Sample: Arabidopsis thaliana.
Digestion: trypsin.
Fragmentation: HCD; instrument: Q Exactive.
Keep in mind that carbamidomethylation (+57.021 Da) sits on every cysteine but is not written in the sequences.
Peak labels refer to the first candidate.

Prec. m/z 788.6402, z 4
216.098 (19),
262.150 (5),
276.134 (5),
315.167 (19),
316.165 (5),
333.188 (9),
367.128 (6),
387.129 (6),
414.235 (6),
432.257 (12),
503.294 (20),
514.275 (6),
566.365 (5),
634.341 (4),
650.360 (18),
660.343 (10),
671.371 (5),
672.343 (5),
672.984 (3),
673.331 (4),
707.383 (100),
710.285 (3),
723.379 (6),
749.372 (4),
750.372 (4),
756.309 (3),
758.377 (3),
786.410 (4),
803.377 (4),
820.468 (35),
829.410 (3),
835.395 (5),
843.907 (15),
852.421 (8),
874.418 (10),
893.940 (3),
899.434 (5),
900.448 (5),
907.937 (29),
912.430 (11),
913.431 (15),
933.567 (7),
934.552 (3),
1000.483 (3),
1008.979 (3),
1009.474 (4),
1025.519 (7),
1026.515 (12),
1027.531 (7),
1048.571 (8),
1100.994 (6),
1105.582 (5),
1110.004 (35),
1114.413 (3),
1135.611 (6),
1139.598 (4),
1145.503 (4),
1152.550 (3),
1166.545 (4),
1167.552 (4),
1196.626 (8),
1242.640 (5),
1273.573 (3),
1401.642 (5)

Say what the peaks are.
b2	216.098
y2	262.150
internal-GFA	276.134
b3	315.167
y3-NH3	316.165
y3	333.188
b4	414.235
y4	432.257
y5	503.294
y6	650.360
y12-H2O²⁺	660.343
b6	671.371
b18³⁺	672.984
y7	707.383
b14-NH3²⁺	749.372
y8	820.468
b16-NH3²⁺	835.395
b16²⁺	843.907
b17²⁺	907.937
b18²⁺	1008.979
b18²⁺ iso1	1009.474
y10	1048.571
b20-H2O²⁺	1100.994
b10	1105.582
b20²⁺	1110.004
y11	1135.611
b21²⁺	1166.545
b11	1242.640

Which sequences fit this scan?
* SQVVKEGYTIHGNTGDQW(ox)SDLLGFAVASR: 90%